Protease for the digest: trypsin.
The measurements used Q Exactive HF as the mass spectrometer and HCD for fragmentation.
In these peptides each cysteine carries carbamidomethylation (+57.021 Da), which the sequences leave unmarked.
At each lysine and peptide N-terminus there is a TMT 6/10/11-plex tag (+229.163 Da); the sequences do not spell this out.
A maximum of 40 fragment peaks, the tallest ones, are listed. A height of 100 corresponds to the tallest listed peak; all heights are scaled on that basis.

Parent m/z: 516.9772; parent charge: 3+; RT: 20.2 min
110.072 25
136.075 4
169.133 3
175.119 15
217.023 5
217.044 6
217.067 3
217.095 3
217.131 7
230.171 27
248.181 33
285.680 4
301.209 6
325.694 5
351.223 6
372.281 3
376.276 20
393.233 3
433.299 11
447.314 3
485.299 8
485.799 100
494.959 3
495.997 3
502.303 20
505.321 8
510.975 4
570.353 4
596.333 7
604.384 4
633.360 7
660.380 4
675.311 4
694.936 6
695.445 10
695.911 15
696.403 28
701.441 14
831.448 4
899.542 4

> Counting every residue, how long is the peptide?
Residues: 9.

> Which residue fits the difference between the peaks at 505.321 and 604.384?
The observed gap, 99.063, agrees with the residue mass of valine (V), 99.068.

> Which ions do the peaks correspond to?
376.28 -> y1 | 505.32 -> y2 | 604.38 -> y3 | 701.44 -> y4 | 351.22 -> y4 2+ | 899.54 -> y6 | 393.23 -> b1 | 325.69 -> b3 2+ | 633.36 -> b3-NH3 | 831.45 -> b5-NH3 | 510.98 -> parent-H2O 3+ | 136.08 -> imm. Y | 230.17 -> tag ion

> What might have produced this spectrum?
  YTRPTPVQ(deam)K, 99%

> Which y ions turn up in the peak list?
y1, y2, y3, y4 and y6.

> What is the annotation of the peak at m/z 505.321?
The signal at m/z 505.321 corresponds to y2, namely the last 2 residues (QK), charge 1+.

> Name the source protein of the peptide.
RNA helicase (Ddx3y, A0A8I6A7A4), residues 193 to 201; the same sequence is also encoded elsewhere (other genes: 2).